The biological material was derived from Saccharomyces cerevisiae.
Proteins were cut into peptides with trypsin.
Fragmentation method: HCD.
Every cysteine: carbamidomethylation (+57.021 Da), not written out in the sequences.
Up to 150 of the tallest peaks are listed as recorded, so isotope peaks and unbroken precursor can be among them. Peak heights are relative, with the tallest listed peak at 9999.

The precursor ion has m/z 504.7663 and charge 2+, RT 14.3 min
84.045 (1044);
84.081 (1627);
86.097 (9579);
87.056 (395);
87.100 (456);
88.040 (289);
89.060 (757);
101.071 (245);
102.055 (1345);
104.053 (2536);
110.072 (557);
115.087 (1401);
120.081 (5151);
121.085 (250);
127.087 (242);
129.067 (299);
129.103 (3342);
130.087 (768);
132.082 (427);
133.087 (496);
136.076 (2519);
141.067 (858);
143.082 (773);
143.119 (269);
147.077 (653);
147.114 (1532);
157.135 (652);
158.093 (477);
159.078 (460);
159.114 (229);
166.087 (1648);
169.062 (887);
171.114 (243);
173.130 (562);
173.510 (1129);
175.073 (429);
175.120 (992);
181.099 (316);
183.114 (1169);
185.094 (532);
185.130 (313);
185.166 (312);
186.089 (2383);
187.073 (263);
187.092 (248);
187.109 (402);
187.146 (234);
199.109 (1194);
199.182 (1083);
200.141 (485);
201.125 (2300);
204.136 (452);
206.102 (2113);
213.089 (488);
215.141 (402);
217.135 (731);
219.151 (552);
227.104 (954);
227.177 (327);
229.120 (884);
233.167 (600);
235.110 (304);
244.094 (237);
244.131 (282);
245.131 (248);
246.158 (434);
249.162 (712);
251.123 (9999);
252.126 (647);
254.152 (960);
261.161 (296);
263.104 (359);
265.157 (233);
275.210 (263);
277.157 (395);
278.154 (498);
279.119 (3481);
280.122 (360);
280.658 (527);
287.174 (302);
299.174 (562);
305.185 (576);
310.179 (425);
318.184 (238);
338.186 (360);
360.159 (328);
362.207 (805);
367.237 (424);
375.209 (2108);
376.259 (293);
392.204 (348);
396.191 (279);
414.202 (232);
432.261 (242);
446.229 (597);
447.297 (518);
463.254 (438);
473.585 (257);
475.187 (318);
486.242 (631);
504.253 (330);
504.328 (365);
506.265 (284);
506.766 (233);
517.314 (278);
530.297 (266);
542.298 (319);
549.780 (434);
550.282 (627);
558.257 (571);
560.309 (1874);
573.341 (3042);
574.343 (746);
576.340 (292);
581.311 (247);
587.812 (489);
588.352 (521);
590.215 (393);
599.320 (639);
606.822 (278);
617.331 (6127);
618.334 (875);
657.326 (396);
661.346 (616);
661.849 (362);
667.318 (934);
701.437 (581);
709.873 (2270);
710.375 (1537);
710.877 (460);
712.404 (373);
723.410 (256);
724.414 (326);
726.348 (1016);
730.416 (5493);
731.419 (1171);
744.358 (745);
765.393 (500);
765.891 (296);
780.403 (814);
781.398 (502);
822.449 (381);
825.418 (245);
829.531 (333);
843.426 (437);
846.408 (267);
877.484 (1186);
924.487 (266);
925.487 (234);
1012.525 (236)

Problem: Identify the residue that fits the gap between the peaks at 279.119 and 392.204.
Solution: Observed 113.085, residue mass 113.084, matched to leucine or isoleucine (L/I).

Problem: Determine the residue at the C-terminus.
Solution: Lysine, written K.

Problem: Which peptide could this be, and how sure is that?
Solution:
#1 MFLGPTGTGK [confident, 99%]

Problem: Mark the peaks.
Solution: immonium K-NH3 84.081; immonium L/I 86.097; immonium L/I isotope 87.100; immonium M 104.053; immonium F 120.081; immonium F isotope 121.085; y1-H2O 129.103; y1-NH3 130.087; int. TG-H2O 141.067; int. LG-CO 143.119; y1 147.114; int. TG 159.078; int. LG 171.114; int. PT-H2O 181.099; y2-NH3 187.109; int. PT 199.109; y2 204.136; int. FL-CO 233.167; a2 251.123; a2 isotope 252.126; int. FL 261.161; b2 279.119; b2 isotope 280.122; y6++ 280.658; y3-H2O 287.174; y3 305.185; int. FLG 318.184; y4 362.207; b3 392.204; int. PTGTG 414.202; y5-NH3 446.229; y5 463.254; y6-H2O 542.298; y6 560.309; y7-H2O 599.320; y7 617.331; y7 isotope 618.334; y8-H2O 712.404; y8 730.416; y8 isotope 731.419; y9 877.484

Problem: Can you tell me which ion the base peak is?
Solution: The m/z 251.123 peak is a2, meaning the first 2 residues (MF), charge 1+, minus CO.

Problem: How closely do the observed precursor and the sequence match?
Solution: Calculated m/z: 504.7628; error: +7.0 ppm.

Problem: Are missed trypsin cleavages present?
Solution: No missed cleavages.

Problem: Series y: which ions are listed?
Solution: y1, y2, y3, y4, y5, y6, y7, y8 and y9.